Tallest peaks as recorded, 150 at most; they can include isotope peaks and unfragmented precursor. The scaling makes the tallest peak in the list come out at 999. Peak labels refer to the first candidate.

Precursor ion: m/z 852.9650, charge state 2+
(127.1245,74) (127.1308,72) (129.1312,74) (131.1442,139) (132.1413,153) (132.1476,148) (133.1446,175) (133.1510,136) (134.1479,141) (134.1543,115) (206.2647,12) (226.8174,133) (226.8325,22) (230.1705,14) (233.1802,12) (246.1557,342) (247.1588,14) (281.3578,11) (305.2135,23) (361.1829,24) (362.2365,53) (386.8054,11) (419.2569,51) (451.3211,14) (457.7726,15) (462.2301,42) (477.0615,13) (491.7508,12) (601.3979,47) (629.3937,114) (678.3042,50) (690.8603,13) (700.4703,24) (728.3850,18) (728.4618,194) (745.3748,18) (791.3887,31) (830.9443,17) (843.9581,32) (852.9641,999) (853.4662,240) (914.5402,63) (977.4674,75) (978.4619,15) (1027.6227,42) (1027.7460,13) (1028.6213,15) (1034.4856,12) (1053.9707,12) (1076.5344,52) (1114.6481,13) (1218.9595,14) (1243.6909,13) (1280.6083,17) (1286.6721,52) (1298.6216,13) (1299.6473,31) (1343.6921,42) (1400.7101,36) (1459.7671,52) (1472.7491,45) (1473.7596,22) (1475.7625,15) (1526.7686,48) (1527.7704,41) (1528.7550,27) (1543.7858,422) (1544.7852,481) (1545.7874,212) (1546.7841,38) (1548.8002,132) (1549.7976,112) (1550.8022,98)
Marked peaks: 246.16 y2, 361.18 y3, 462.23 y4, 678.30 y6, 791.39 y7, 977.47 y8, 1076.53 y9, 1286.67 y11, 1343.69 y12, 362.24 b1, 419.26 b2, 629.39 b4, 728.46 b5, 914.54 b6, 1027.62 b7, 1114.65 b8, 1243.69 b9, 1459.77 b11, 601.40 a4, 700.47 a5, 843.96 p-18^2, 852.96 p^2, 305.21 whole tag, 127.12 tag reporter, 127.13 tag reporter, 129.13 tag reporter, 131.14 tag reporter, 132.14 tag reporter, 132.15 tag reporter, 133.14 tag reporter, 133.15 tag reporter, 134.15 tag reporter, 134.15 tag reporter, 247.16 y2 13C, 853.47 p^2 13C, 1028.62 b7 13C
Sequences that fit:
- [+304.2071]-GGPIVWISETDAR | 99%
Modifications: a TMTpro tag on the N-terminus
Molecular formula: C70[13C]7H122N18[15N]2O23
Monoisotopic mass: 1703.9167 Da
Error: -0.7 ppm
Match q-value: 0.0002
Measured neutral mass: 1703.915 Da
Order taken from the database: P3-I4, A12-R13

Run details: Cleaved with trypsin. Spectrometer: Orbitrap Fusion Lumos.